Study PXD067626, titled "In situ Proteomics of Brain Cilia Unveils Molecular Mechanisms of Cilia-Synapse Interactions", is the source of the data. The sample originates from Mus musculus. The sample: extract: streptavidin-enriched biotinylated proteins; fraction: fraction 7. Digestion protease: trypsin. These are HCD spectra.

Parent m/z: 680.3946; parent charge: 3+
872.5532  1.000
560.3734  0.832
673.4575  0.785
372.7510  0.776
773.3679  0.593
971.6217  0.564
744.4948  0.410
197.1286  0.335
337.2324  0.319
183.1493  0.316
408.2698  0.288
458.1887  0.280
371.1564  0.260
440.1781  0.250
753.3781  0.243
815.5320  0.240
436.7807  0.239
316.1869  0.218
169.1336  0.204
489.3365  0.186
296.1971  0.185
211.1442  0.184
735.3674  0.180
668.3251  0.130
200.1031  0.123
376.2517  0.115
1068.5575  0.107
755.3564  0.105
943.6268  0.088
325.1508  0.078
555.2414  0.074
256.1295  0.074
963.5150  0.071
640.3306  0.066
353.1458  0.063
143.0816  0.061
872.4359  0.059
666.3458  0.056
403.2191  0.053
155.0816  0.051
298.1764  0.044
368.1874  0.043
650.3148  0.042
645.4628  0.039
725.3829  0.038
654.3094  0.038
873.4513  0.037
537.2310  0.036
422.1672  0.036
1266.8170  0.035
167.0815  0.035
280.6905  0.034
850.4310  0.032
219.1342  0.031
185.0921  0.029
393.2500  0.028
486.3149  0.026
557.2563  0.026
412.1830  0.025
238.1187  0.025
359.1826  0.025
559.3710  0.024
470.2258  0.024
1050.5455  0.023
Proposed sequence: [+304.2071]-AIAIAAGVPVVPGTDSPIS, very high
Mods: a TMTpro tag on the N-terminus
Formula: C86[13C]7H156N20[15N]2O28
Precursor mass error: -0.7 ppm
Share of listed intensity explained: 71%
Bond coverage: 13 of 18
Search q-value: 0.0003
Specificity: one end was not made by the enzyme
Order not fixed by the main ion series: P9-V10, P12-D15, I18-S19
Identified fragments: 143.0816: AA internal | 155.0816: PG internal | 167.0815: SP-H2O internal | 169.1336: VP-CO internal | 183.1493: PI-CO internal | 185.0921: SP internal | 197.1286: VP internal | 200.1031: AAG internal | 211.1442: PI internal | 219.1342: y2 | 238.1187: PGT-H2O internal | 256.1295: PGT internal | 296.1971: VPV internal | 298.1764: y3-H2O | 316.1869: y3 | 371.1564: PGTD internal | 376.2517: b1 | 393.2500: PVVP internal | 403.2191: y4 | 458.1887: PGTDS internal | 489.3365: b2 | 555.2414: PGTDSP internal | 560.3734: b3 | 645.4628: a4 | 673.4575: b4 | 744.4948: b5 | 755.3564: y8-H2O | 773.3679: y8 | 815.5320: b6 | 872.4359: y9 | 872.5532: b7 | 943.6268: a8 | 971.6217: b8 | 1050.5455: y11-H2O | 1068.5575: y11 | 1266.8170: b11